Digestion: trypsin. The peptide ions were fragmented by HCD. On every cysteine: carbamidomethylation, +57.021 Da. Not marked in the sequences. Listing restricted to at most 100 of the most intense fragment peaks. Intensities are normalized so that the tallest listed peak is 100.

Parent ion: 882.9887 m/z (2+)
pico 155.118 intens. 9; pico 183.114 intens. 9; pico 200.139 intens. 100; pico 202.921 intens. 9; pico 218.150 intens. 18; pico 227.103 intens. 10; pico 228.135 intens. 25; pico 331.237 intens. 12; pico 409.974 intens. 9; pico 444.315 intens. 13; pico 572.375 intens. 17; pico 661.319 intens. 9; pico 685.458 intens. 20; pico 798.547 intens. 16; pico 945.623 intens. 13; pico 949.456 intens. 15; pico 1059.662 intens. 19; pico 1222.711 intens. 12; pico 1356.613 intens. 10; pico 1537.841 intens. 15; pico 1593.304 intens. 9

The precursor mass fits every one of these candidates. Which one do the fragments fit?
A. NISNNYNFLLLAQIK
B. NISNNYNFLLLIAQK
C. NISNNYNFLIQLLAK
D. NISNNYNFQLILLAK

Answer: C (NISNNYNFLIQLLAK).

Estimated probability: 99%
Labelled peaks:
218.150,y2 +AK
331.237,y3 +L
444.315,y4 +L
572.375,y5 +Q
685.458,y6 +I
798.547,y7 +L
945.623,y8 +F
1059.662,y9 +N
1222.711,y10 +Y
1537.841,y13 +SNN
228.135,b2 +NI
200.139,a2